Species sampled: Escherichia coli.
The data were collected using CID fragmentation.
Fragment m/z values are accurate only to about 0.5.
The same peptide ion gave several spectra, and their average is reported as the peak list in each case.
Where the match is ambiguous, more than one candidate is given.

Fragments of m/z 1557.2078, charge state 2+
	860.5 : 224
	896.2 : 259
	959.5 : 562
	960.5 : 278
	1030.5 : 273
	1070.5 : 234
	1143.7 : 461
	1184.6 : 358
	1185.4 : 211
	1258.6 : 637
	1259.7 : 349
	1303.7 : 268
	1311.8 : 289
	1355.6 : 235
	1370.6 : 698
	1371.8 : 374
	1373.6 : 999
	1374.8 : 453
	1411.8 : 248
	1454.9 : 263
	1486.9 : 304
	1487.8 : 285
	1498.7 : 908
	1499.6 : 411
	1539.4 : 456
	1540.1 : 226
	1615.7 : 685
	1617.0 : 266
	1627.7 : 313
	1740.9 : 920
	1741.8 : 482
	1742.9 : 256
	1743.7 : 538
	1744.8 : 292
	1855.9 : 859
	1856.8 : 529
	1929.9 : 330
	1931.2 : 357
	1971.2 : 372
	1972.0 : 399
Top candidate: FGSSISGSHVAIDDIEGAWNSSTQYEGGNK 99%
Chemical formula: C133H197N37O50 | Calculated monoisotopic mass: 3112.4010 Da | Matched intensity: 78% | Backbone bonds with an ion: 14 of 29 | Protein: Glutamine synthetase (glnA, P0A9C5) | Location: 141-170 | Protein's organism: Escherichia coli | Order not fixed by the main ion series: F1-S3, S4-I5, S6-H9, G17-A18, T23-K30
Peak labels:
m/z 896.2: y8
m/z 1070.5: y10 +SS
m/z 1184.6: y11 +N
m/z 1370.6: y12 +W
m/z 1498.7: y14 +GA
m/z 1627.7: y15 +E
m/z 1740.9: y16 +I
m/z 1855.9: y17 +D
m/z 1311.8: y25^2
m/z 1411.8: y27^2 +SI
m/z 860.5: b9
m/z 959.5: b10 +V
m/z 1030.5: b11 +A
m/z 1143.7: b12 +I
m/z 1258.6: b13 +D
m/z 1373.6: b14 +D
m/z 1486.9: b15 +I
m/z 1615.7: b16 +E
m/z 1743.7: b18 +GA
m/z 1929.9: b19 +W
m/z 1355.6: b14-H2O
m/z 960.5: b10 iso1
m/z 1185.4: y11 iso1
m/z 1259.7: b13 iso1
m/z 1487.8: b15 iso1
m/z 1499.6: y14 iso1
m/z 1741.8: y16 iso1
m/z 1744.8: b18 iso1
m/z 1856.8: y17 iso1